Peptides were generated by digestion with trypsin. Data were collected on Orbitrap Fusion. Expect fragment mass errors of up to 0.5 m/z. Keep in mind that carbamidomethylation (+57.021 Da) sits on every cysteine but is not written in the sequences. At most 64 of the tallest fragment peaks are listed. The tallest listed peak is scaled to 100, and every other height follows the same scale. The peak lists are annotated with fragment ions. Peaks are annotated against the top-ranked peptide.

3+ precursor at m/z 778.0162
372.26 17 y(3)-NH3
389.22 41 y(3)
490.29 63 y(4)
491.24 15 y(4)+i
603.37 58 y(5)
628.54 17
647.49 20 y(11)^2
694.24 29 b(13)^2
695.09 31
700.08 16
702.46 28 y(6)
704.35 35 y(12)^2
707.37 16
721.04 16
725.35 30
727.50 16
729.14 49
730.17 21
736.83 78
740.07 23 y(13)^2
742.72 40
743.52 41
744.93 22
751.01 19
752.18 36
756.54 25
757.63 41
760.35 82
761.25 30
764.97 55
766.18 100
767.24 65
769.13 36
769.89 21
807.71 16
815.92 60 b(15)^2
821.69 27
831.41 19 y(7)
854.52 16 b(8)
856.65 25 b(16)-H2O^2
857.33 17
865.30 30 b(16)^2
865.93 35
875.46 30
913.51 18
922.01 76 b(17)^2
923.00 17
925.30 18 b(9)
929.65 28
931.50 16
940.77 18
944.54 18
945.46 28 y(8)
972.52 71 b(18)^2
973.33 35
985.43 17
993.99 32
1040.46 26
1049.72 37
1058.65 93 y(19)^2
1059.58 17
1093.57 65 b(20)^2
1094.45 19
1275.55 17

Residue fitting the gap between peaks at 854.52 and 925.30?
Observed difference: 70.78. Matching residue: alanine (A). Residue mass: 71.04.

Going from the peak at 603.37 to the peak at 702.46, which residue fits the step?
The residue matching the gap of 99.09 is valine (V), residue mass 99.07.

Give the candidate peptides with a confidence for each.
SEGYSDTNANANYNEVLTNQK (prob. 0.99)

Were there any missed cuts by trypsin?
It has none.

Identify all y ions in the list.
y3, y4, y5, y6, y7, y8, y11, y12, y13 and y19.

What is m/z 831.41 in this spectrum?
The ion observed at m/z 831.41 is y(7). It represents the last 7 residues (EVLTNQK), charge 1+.